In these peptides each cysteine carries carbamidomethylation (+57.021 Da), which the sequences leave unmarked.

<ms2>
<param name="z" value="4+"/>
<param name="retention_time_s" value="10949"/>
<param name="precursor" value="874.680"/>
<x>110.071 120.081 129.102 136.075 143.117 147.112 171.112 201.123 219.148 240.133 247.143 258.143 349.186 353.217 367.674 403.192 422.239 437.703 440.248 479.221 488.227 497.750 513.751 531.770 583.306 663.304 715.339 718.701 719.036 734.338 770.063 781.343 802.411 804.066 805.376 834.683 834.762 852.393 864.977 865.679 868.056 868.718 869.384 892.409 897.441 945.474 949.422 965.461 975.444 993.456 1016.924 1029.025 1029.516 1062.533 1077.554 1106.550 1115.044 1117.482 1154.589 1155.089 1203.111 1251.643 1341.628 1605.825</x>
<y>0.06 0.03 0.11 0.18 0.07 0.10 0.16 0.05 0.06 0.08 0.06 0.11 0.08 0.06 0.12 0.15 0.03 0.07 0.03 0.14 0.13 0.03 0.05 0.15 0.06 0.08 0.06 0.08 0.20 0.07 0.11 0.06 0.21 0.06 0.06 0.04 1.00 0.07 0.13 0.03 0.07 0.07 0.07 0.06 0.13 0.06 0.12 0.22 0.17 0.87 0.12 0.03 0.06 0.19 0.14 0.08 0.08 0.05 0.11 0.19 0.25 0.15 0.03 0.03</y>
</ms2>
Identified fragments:
* 834.762 = y24+++
* 993.456 = b11
* 1203.111 = y23++
* 965.461 = a11
* 802.411 = y23+++
* 719.036 = y20+++ isotope
* 1062.533 = y9
* 1155.089 = y22++ isotope
* 136.075 = Y immonium
* 975.444 = b11-H2O
* 171.112 = int LG
* 531.770 = y9++
* 1251.643 = y24++
* 403.192 = b9++
* 1077.554 = y20++
* 488.227 = b11-H2O++
* 367.674 = b8++
* 129.102 = y1-H2O
* 1154.589 = y22++
* 770.063 = y22+++
* 147.112 = y1
* 349.186 = int PPPG
* 663.304 = b7
* 240.133 = int APA
* 718.701 = y20+++
* 852.393 = y7
* 143.117 = int LG-CO
* 437.703 = b10-H2O++
* 734.338 = b8
* 110.071 = H immonium
* 715.339 = y6
* 805.376 = b9
* 892.409 = b10
* 1605.825 = y14
* 1029.025 = y19++
* 1341.628 = b15
Hits:
1. RSSSSSAAASTPPPGPPAPADPLGYLPLHGGYQYK as its M+1 isotope (90%)
PTMs: none
Chemical formula: C157H236N42O49
Calculated monoisotopic mass: 3493.7266 Da
Explained intensity: 75%
Backbone bonds with an ion: 14 of 34
Species: Homo sapiens
Measured neutral mass: 3494.691 Da (M+1 peak)
Order taken from the database: R1-A7, P14-G15, P17-D21, P22-L26, P27-L28, G30-Y34

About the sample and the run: The sample originates from Homo sapiens. Sample conditions: strain: K562; material: nuclei; treatment: UV crosslinking; dose: 0.4 J/cm2 UVC; extract: serial poly(A) RNA interactome capture; method: nanoLC-MS/MS Q Exactive Plus, data-dependent; fraction: strong anion exchange pH 6. Protease: trypsin. Ions fragmented via HCD.